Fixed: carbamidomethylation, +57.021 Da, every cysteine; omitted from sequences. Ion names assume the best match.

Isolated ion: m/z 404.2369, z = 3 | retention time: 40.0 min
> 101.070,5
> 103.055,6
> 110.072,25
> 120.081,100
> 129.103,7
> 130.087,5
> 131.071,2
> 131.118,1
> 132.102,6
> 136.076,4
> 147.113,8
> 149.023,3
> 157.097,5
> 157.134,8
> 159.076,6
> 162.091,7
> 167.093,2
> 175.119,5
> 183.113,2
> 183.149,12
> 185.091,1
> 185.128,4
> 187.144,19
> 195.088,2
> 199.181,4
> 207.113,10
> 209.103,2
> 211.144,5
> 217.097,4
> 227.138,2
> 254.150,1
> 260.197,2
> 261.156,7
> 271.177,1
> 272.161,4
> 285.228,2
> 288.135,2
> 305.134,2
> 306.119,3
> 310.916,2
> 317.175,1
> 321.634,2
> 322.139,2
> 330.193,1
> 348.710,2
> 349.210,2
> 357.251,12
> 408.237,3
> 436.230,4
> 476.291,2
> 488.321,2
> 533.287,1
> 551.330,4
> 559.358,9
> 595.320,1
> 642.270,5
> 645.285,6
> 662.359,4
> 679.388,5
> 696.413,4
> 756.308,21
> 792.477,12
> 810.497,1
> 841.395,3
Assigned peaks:
101.07,Q immonium
110.07,H immonium
120.08,F immonium
129.10,y1-H2O
130.09,y1-NH3
147.11,y1
157.13,internal AL-CO
159.08,internal SA
167.09,internal GH-CO
183.15,internal PI-CO
185.13,internal AL
195.09,internal GH
207.11,a2
211.14,internal PI
217.10,b2-H2O
254.15,internal SAL-H2O
260.20,y2
272.16,internal SAL
288.14,b3-H2O
357.25,y3
436.23,internal LQGH
551.33,y5
662.36,y6-NH3
679.39,y6
792.48,y7
Peptide call: FSALLQGHPIK 99%
Modifications: none; Formula: C57H91N15O14; Error: +1.5 ppm; Bond coverage: 6 of 10; Protein: Transketolase (FUT82_14175, A0A0B7GWV7); Precursor neutral mass: 1209.689 Da; Residues the ladder does not order: F1-L4, G7-H8

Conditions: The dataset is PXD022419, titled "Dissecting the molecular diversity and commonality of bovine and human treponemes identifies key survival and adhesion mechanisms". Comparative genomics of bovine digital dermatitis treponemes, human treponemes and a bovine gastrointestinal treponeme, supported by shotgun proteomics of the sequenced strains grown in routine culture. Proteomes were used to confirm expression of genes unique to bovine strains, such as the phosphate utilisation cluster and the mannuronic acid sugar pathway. Sample details: material: cell pellet. Digest: trypsin. Tandem mass spectra were obtained on Q Exactive.